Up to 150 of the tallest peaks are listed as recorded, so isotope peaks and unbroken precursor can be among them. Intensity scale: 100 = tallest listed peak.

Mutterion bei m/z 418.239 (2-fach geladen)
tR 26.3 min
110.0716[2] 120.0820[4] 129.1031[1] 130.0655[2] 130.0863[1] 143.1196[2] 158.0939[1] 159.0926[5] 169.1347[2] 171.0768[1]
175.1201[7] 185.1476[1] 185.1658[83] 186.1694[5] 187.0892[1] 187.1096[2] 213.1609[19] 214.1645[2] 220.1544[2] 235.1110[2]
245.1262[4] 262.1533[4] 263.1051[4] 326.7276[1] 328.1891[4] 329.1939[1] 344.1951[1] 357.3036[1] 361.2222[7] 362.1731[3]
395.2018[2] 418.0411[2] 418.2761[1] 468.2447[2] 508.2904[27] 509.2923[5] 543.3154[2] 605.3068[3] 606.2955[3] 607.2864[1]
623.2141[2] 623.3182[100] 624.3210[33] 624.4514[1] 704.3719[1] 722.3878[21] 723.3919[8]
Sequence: VIDFVSR (90%); alternatively IVDFVSR (5%)
The order of two neighbouring residues is in doubt.
Modified residues: none; Theoretical neutral mass: 834.4600 Da; Bonds covered: 5 of 6; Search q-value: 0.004; Protein: Outer membrane protein assembly factor BamE, lipoprotein component of the BamABCDE complex (SAMN05444581_10553, A0A1I3Y741); Protein positions: 134-140; Protein's organism: Methylocapsa palsarum; Observed mass: 834.463 Da
Peaks accounted for for the leading candidate:
mz,ion
120.0820,imm(F)
158.0939,y1-NH3
175.1201,y1
185.1658,a2
186.1694,a2 13C
187.1096,int VS
213.1609,b2
214.1645,b2 13C
235.1110,int DF-CO
245.1262,y2-NH3
262.1533,y2
263.1051,int DF
328.1891,b3
329.1939,b3 13C
344.1951,y3-NH3
361.2222,y3
362.1731,int DFV
508.2904,y4
509.2923,y4 13C
605.3068,y5-H2O
606.2955,y5-NH3
623.3182,y5
624.3210,y5 13C

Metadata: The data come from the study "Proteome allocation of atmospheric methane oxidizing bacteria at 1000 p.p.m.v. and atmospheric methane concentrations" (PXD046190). Species in the dataset: Methylocystis rosea SV97 and Methylocapsa palsarum. Recorded for this sample: strain: MG08; material: cells from filter culture. The proteins underwent trypsin digestion. Acquisition details: instrument Orbitrap Exploris 480, fragmentation HCD.